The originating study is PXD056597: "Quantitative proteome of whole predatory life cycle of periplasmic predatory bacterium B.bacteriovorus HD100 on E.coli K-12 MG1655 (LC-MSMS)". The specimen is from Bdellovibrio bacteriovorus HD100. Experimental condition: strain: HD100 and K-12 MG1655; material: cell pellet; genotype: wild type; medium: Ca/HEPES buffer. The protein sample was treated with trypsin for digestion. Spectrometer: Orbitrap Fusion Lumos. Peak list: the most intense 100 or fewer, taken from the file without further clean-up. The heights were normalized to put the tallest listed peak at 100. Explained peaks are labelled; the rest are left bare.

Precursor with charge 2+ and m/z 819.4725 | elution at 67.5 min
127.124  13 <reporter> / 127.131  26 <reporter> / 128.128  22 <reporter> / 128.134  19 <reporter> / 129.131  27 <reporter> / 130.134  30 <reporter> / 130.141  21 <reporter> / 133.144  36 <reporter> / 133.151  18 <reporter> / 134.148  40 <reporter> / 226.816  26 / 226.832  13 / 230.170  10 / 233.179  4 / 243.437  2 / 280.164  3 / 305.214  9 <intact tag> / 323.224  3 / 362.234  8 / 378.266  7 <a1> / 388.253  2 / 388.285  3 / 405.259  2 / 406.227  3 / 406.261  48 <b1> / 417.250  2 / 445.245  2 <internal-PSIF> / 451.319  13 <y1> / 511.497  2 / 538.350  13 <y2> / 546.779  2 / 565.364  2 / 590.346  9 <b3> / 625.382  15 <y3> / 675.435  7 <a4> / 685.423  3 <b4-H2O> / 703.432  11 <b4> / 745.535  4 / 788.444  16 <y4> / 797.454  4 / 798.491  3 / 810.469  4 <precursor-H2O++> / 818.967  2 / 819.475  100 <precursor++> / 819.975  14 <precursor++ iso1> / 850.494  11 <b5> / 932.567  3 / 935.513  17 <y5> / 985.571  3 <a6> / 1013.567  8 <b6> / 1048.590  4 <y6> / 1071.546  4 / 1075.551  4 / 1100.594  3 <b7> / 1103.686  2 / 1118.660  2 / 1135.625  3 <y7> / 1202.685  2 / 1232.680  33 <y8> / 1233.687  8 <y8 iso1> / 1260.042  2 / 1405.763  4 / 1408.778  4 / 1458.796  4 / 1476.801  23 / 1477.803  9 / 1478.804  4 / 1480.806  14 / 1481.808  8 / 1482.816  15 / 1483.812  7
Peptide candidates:
1. (+304.21)-TPSIFYSSK(+304.21) (confidence 0.99)
Modified residues: a TMTpro tag on the N-terminus and a TMTpro tag on K9; Molecular formula: C64[13C]14H122N12[15N]4O21; Error: -1.0 ppm; Bond coverage: 8 of 8; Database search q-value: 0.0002; Taxon: Bdellovibrio bacteriovorus